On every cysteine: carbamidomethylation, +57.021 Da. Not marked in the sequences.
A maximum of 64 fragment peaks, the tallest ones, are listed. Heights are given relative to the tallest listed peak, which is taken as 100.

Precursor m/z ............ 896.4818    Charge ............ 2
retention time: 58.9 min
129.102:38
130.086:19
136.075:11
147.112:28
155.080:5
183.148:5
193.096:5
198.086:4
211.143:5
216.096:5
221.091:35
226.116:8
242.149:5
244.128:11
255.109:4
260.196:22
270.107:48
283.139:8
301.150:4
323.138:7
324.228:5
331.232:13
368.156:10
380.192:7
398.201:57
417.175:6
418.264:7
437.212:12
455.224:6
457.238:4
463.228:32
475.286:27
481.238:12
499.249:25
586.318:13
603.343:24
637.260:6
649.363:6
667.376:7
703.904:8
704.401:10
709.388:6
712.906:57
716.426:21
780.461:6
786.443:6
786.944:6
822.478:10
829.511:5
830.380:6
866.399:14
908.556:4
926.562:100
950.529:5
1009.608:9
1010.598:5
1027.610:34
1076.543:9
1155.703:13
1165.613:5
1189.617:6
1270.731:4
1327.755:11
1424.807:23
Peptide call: YGFPGDKTPIIQGSALK (99%)
Modifications: none
Precursor mass error: -4.3 ppm
Explained intensity: 83%
Cleavages seen: 15 of 16
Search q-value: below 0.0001
Protein match: Elongation factor Tu (tufB, A0A0K2G9S8)
Residues: 166-182
Species: Nitrospira moscoviensis
Identified fragments: 926.562 = y9 | 398.201 = int. PGDK | 712.906 = y14++ | 270.107 = int. PGD | 129.102 = y1-H2O | 221.091 = b2 | 1027.610 = y10 | 147.112 = y1 | 475.286 = y5 | 499.249 = int. PGDKT | 603.343 = y6 | 1424.807 = y14 | 260.196 = y2 | 716.426 = y7 | 130.086 = y1-NH3 | 866.399 = b8 | 1155.703 = y11 | 586.318 = y6-NH3 | 331.232 = y3 | 244.128 = int. DK | 1327.755 = y13 | 136.075 = imm(Y) | 368.156 = b3 | 704.401 = y14-H2O++ isotope | 1009.608 = y10-H2O | 1076.543 = b10 | 703.904 = y14-H2O++ | 418.264 = y4 | 786.944 = y15++ isotope | 417.175 = int. FPGD | 637.260 = b6 | 1189.617 = b11 | 786.443 = y15++ | 211.143 = int. PI | 216.096 = int. GSA | 155.080 = int. PG | 829.511 = y8 | 324.228 = int. PII | 183.148 = int. PI-CO | 242.149 = int. IQ | 193.096 = a2 | 1270.731 = y12 | 198.086 = int. GSA-H2O | 301.150 = int. GDK | 908.556 = y9-H2O

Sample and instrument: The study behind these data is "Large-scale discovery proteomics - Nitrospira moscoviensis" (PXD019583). The analysed material came from Nitrospira moscoviensis. Experimental condition: run type: fraction series; strain: M-1; genome: NZ_CP011801.1; material: cells; medium: NOB mineral salts medium with nitrite; setting: membrane bioreactor, steady state; extract: soluble protein fraction, high pH reversed-phase fractionated; fraction: high pH fraction 8. The digesting enzyme was trypsin. Mass spectrometer: Q Exactive.